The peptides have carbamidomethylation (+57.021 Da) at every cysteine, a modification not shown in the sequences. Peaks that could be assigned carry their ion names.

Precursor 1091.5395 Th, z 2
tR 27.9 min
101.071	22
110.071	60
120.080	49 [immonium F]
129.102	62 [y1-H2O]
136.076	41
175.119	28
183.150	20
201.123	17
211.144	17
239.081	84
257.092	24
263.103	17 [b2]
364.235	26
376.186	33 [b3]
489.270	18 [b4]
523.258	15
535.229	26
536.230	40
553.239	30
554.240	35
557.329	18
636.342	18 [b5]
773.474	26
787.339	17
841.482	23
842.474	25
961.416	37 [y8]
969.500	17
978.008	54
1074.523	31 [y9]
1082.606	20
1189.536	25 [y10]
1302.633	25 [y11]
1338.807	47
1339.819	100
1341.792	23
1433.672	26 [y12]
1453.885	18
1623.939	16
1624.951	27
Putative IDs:
  FDILFLMLDIPSRDDDEK, 0.99
Chemical formula: C98H152N22O32S
Calculated mass: 2181.0664 Da
Bond coverage: 9 of 17
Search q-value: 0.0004
Protein's organism: Saccharomyces cerevisiae

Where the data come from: The sample was sourced from Saccharomyces cerevisiae. Experimental condition: strain: W303 background; material: cell extract immunoprecipitate; time: mid S-phase; extract: IgG immunoprecipitation, gel lane cut into 40 slices. The proteins had been digested by trypsin. Instrument | Orbitrap Exploris 480.